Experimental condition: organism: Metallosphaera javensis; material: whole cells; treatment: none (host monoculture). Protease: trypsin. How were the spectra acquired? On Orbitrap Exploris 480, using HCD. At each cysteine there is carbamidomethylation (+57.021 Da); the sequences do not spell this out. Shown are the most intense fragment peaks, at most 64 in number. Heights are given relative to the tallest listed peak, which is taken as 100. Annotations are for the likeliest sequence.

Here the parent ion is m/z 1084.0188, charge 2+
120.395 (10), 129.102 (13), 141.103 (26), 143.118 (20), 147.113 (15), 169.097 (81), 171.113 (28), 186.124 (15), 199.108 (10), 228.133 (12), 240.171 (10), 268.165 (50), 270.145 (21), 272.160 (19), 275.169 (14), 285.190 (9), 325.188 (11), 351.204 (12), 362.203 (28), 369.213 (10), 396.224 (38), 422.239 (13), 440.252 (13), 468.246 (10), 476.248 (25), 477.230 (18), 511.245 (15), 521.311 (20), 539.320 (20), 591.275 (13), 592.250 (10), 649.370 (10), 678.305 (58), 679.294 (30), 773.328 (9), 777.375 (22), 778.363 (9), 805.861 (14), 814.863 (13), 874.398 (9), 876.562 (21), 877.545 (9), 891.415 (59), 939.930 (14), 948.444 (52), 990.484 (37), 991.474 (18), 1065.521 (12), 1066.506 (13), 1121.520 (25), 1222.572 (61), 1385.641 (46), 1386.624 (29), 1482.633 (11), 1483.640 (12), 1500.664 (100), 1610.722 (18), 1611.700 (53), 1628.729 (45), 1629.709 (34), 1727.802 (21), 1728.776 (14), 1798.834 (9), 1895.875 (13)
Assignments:
147.11,y1 +K
275.17,y3 +GA
362.20,y4 +S
476.25,y5 +N
591.28,y6 +D
678.31,y7 +S
777.38,y8 +V
891.42,y9 +N
990.48,y10 +V
1121.52,y11 +M
1222.57,y12 +T
1385.64,y13 +Y
1500.66,y14 +N[Deamidated]
1628.73,y15 +Q
814.86,y15++
1727.80,y16 +V
1798.83,y17 +A
1895.88,y18 +P
948.44,y18++
171.11,b2 +GL
272.16,b3 +T
369.21,b4 +P
440.25,b5 +A
539.32,b6 +V
129.10,y1-H2O
874.40,y9-NH3
1482.63,y14-H2O
1483.64,y14-NH3
1610.72,y15-H2O
1611.70,y15-NH3
805.86,y15-H2O++
939.93,y18-NH3++
351.20,b4-H2O
422.24,b5-H2O
521.31,b6-H2O
649.37,b7-H2O
143.12,a2
141.10,int PA-CO
169.10,int PA
199.11,int TP
228.13,int VQ
268.17,int PAV
270.15,int TPA
396.22,int PAVQ
Call: GLTPAVQN[Deamidated]YTMVNVSDNSGAK
Est. probability: 95%
Modified residues: deamidation on N8; Molecular formula: C91H147N25O34S; Intensity explained: 80%; Order not shown by the fragments: G1-L2, G19-A20